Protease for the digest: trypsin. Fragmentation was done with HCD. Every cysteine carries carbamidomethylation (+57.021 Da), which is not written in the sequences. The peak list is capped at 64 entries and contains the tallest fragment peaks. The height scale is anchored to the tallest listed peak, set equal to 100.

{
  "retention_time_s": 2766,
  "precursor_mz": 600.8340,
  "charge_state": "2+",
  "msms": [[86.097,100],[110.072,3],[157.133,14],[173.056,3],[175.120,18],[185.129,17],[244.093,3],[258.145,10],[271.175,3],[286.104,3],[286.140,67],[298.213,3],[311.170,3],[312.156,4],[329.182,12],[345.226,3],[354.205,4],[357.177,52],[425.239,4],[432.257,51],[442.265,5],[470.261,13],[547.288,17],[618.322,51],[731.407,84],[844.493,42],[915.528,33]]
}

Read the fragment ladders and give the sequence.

Since the precursor at m/z 600.8340 has charge 2+, its neutral mass is 1199.653 Da.

y-ion ladder, read starting at the C-terminus, from H2O plus a proton (19.018):
y1 175.120: +156.102 = R
y3 345.226: +170.106 = possibly A + V, or G + L/I
y4 432.257: +87.031 = S
y5 547.288: +115.031 = D
y6 618.322: +71.034 = A
y7 731.407: +113.085 = L/I
y8 844.493: +113.086 = L/I
y9 915.528: +71.035 = A
From the final y ion to the whole peptide (MH+): 285.13 = possibly E + R, or V + W

From the N-terminus, the b series, with one proton (1.007) as its origin:
b2 173.056: +172.049 = possibly D + G
b3 286.140: +113.084 = L/I
b4 357.177: +71.037 = A
b5 470.261: +113.084 = L/I

Together the steps give {172.049}LALLADS{170.106}R, with each open stretch written as its mass. Leu and Ile weigh the same, so both are written L.

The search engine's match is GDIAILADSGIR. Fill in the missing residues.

172.049 Da is GD, whose residues add up to 172.048.
170.106 Da is GI, whose residues add up to 170.106.
Total: 1199.651 Da calculated, 1199.653 Da from the precursor.

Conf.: very strong
Fragment annotation:
m/z 86.10: imm L/I
m/z 157.13: int. IA-CO
m/z 173.06: b2+
m/z 175.12: y1+
m/z 185.13: int. IA
m/z 258.15: a3+
m/z 271.18: y2-NH3+
m/z 286.14: b3+
m/z 298.21: int. IAI
m/z 329.18: a4+
m/z 345.23: y3+
m/z 357.18: b4+
m/z 432.26: y4+
m/z 442.27: a5+
m/z 470.26: b5+
m/z 547.29: y5+
m/z 618.32: y6+
m/z 731.41: y7+
m/z 844.49: y8+
m/z 915.53: y9+